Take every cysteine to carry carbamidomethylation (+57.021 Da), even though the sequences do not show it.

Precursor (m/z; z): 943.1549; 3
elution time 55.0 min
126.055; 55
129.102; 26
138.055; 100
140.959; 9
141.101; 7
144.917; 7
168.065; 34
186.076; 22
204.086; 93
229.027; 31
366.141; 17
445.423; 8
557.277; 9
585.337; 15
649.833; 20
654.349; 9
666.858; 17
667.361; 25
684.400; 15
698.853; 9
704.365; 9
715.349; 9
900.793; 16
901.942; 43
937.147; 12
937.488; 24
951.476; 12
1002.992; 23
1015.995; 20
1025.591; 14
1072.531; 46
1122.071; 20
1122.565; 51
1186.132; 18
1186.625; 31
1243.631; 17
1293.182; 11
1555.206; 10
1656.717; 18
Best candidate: KNVDKVLEVPPVVYSRQEQEEEGR
Reliability: fairly high
Chemical formula: C122H199N35O42
Mass error: -2.9 ppm
Bond coverage: 8 of 23
Organism: Homo sapiens
Neutral mass: 2826.443 Da
Matched peaks: 901.94 y15 2+, 951.48 y16 2+, 1016.00 y17 2+, 1072.53 y18 2+, 1122.07 y19 2+, 1186.13 y20 2+, 1243.63 y21 2+, 1293.18 y22 2+, 585.34 b5, 684.40 b6, 1025.59 b9, 937.15 precursor-H2O 3+, 937.49 precursor-NH3 3+, 1122.57 y19 2+ 13C, 1186.63 y20 2+ 13C

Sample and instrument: Species sampled: Homo sapiens. Sample details: material: frontal cortex; clinical group: Alzheimer's disease. The peptides result from digestion with Lys-N. The fragmentation method was HCD, and the measurements were made on Orbitrap Eclipse.